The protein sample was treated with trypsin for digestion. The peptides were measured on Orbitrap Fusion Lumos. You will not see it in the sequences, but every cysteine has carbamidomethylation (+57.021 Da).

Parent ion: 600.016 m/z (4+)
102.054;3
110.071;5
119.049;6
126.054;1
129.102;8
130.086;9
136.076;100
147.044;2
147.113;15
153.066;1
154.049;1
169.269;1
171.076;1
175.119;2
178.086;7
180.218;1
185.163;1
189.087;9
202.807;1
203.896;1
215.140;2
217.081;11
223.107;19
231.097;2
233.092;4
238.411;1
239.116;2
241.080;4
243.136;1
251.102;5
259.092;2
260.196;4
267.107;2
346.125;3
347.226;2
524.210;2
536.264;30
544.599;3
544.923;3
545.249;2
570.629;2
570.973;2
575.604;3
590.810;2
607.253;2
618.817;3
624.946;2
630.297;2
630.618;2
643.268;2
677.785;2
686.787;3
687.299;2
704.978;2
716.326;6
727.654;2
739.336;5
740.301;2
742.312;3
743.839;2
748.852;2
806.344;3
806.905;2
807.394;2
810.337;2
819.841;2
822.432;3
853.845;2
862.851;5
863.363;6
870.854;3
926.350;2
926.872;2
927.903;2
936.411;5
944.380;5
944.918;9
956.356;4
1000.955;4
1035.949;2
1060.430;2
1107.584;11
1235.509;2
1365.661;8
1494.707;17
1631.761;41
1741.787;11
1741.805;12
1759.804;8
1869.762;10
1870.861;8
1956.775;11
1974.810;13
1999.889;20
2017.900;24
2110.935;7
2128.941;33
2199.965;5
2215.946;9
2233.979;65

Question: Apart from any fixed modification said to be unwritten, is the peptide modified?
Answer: No.

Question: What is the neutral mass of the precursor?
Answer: Neutral mass = 4 × (m/z − 1.00728) = 2396.035 Da.

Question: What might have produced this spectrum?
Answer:
#1 YSEEEQHEEEERPTNYSIK, probability 0.99

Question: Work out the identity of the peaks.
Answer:
y1: 147.113
y2: 260.196
y3: 347.226
y7: 822.432
y9: 1107.584
y10++: 618.817
y11: 1365.661
y12: 1494.707
y13: 1631.761
y13+++: 544.599
y14: 1759.804
y15++: 944.918
y15+++: 630.297
y16: 2017.900
y17+++: 716.326
y18: 2233.979
b2: 251.102
b15++: 944.380
y1-H2O: 129.102
y1-NH3: 130.086
y12-NH3++: 739.336
y13-H2O++: 807.394
y14-H2O: 1741.805
y15-H2O: 1870.861
y15-NH3++: 936.411
y16-H2O: 1999.889
y16-NH3++: 1000.955
y17-H2O: 2128.941
y18-H2O: 2215.946
b2-H2O: 233.092
b15-H2O: 1869.762
b17-H2O++: 1060.430
a2: 223.107
internal-SE-CO: 189.087
internal-SE: 217.081
internal-EE-CO: 231.097
internal-EE-H2O: 241.080
internal-EE: 259.092
internal-HE: 267.107
internal-SEE: 346.125
internal-EEQH: 524.210
imm. E: 102.054
imm. H: 110.071
imm. Y: 136.076

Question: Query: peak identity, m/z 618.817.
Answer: Peak at m/z 618.817, assigned y10++: the last 10 residues (EERPTNYSIK), charge 2+.

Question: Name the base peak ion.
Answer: You are looking at imm. Y at m/z 136.076, which corresponds to the immonium ion of tyrosine.

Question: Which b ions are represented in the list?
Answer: b2 and b15.

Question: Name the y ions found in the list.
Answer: y1, y2, y3, y7, y9, y10, y11, y12, y13, y14, y15, y16, y17 and y18.